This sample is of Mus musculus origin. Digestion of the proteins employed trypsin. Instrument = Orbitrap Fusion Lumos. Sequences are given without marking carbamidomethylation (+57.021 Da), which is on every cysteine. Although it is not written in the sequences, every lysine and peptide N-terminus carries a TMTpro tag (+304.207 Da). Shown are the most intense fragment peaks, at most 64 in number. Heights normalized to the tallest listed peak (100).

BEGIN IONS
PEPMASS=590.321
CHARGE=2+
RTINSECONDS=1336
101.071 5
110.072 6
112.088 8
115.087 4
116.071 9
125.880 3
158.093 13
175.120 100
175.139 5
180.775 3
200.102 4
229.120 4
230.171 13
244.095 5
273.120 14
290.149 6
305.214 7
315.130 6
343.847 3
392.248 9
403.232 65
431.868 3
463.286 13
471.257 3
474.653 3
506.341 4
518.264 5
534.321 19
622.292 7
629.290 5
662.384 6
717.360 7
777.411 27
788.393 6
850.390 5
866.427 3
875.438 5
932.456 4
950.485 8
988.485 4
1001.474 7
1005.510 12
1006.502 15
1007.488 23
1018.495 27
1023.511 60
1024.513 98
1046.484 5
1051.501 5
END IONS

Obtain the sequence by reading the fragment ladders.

With a charge of 2+, the precursor at m/z 590.321 amounts to 1178.627 Da as a neutral molecule.

Series: y; read from: C-terminus; start: water plus a proton (19.018):
y1 175.120: +156.102 = R
y2 290.149: +115.029 = D
y3 403.232: +113.083 = L/I
y4 518.264: +115.032 = D
y6 717.360: +199.096 = maybe A + Q; order not shown
y7 788.393: +71.033 = A
From the last y ion to the intact peptide (MH+): 391.24 = S with the terminal +304.21

b ladder as read from the N-terminus, with a proton (1.007) as the base:
b1 392.248: +391.241 = S with the terminal +304.21
b2 463.286: +71.038 = A
b3 534.321: +71.035 = A
b4 662.384: +128.063 = Q
b5 777.411: +115.027 = D
b7 1005.510: +228.099 = maybe D + L/I, or E + V, or M + P, or N + N; order not shown
Last b -> MH+ - H2O (whole peptide): 156.11 = R

SAAQDLDR matches; calculated mass 1178.622 Da. The mass differences alone cannot distinguish L from I.

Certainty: near certain
Marked peaks: 101.071 [Q immonium] | 112.088 [R-NH3 immonium] | 158.093 [y1-NH3] | 175.120 [y1] | 200.102 [internal AQ] | 229.120 [internal DL] | 244.095 [internal QD] | 273.120 [y2-NH3] | 290.149 [y2] | 305.214 [intact tag] | 315.130 [internal AQD] | 392.248 [b1] | 403.232 [y3] | 463.286 [b2] | 518.264 [y4] | 534.321 [b3] | 629.290 [y5-NH3] | 662.384 [b4] | 717.360 [y6] | 777.411 [b5] | 788.393 [y7] | 988.485 [b7-NH3] | 1005.510 [b7]